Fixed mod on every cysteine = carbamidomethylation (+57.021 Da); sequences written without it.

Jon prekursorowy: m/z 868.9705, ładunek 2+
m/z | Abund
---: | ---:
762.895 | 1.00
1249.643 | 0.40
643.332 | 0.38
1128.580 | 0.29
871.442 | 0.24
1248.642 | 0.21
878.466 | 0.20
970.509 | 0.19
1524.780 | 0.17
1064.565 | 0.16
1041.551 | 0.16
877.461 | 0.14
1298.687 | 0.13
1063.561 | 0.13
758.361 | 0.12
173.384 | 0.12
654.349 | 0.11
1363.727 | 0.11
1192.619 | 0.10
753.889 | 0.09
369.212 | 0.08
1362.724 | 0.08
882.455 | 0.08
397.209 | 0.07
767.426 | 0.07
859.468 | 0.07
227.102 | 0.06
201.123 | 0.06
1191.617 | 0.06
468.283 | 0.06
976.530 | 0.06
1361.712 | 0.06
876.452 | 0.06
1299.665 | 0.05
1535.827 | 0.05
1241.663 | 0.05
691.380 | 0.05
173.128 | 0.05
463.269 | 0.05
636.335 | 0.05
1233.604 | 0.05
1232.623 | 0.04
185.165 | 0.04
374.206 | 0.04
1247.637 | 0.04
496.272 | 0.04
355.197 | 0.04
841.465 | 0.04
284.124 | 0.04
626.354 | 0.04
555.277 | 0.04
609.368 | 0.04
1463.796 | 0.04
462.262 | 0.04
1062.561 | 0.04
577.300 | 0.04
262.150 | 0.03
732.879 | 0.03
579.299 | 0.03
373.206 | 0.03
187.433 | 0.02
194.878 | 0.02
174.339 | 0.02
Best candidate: VIPEGLSAVIDPNAWR
Reliability: 0.99
Other possibilities: none found
Modifications: none; Chemical formula: C79H125N21O23; Calculated monoisotopic mass: 1735.9257 Da; Mass error: +0.4 ppm; Share of listed intensity explained: 51%; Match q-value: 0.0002; From protein: Phosphoribosylformylglycinamidine cyclo-ligase (purM, A0A0D8FWI1); Residues: 255-270
What each peak is: y14^2 (762.895), y5 (643.332), y10 (1128.580), y7 (871.442), y8 (970.509), y14 (1524.780), y9 (1041.551), y12 (1298.687), y6 (758.361), y14-H2O^2 (753.889), internal IPEG (397.209), b8 (767.426), internal PE (227.102), internal LS (201.123), a5 (468.283), y11 (1241.663), internal LS-CO (173.128), a2 (185.165), b5 (496.272), internal PEG (284.124), internal PEGLSA (555.277)

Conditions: Organism: Ferrimicrobium acidiphilum DSM 19497. Cells lysed in 1% SDS with sonication, reduced with TCEP, alkylated with iodoacetamide, chloroform-methanol precipitated, trypsin digested, SepPak cleaned, basic reverse phase fractionated into 12 fractions; nano C18 LC on Orbitrap Fusion, DDA HCD. The protease here was trypsin. MS2 spectra: HCD, acquired on Orbitrap Fusion.